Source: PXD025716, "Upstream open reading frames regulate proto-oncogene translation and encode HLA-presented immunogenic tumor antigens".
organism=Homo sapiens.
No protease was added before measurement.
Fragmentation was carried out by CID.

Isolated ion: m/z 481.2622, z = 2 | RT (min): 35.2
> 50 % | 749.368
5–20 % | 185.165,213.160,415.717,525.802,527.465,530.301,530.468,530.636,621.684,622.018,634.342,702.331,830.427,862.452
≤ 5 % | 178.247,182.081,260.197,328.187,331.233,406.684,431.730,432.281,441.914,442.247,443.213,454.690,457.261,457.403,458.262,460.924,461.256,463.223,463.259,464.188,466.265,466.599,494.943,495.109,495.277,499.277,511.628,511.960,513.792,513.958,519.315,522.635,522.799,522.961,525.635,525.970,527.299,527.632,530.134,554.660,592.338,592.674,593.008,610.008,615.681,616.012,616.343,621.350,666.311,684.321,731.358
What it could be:
1. VLDDSTAKL (0.99)
Theoretical neutral mass: 960.5128 Da | Mass error: -3.0 ppm | Bond coverage: 8 of 8 | Source protein: Protein Daple (CCDC88C, Q9P219) | Residues: 854-862 | Observed mass: 960.510 Da
Identified fragments: 749.368 y7, 185.165 a2, 213.160 b2, 830.427 b8, 702.331 b7, 862.452 y8, 634.342 y6, 415.717 b8^2, 328.187 b3, 684.321 b7-H2O, 731.358 y7-H2O, 519.315 y5, 260.197 y2, 443.213 b4, 432.281 y4, 431.730 y8^2, 331.233 y3